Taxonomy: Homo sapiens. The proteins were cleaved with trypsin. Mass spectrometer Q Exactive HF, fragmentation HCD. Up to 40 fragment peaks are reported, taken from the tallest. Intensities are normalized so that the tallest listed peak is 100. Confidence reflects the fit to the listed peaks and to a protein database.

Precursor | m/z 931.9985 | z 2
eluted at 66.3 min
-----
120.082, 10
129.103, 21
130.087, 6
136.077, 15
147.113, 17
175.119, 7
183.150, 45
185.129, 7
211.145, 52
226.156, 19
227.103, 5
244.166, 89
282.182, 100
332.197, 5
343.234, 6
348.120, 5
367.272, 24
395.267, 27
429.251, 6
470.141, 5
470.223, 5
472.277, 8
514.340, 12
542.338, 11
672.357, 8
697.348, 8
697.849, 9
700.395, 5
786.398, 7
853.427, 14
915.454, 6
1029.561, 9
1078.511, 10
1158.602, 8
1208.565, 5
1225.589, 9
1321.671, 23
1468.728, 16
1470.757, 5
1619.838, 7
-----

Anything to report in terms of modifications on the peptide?
No, nothing to report.

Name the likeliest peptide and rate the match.
PLALFYENSKLDEVPK
Est. probability: 0.99

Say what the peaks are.
immonium F 120.082
y1-H2O 129.103
y1-NH3 130.087
immonium Y 136.077
y1 147.113
a2 183.150
internal-LA 185.129
b2 211.145
y2-H2O 226.156
y2 244.166
b3 282.182
internal-ALF 332.197
y3 343.234
a4 367.272
b4 395.267
y4 472.277
a5 514.340
b5 542.338
y6 700.395
y9 1029.561
y10 1158.602
y11 1321.671
y12 1468.728
b14 1619.838

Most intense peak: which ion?
The peak at m/z 282.182 is assigned to b3, which represents the first 3 residues (PLA), charge 1+.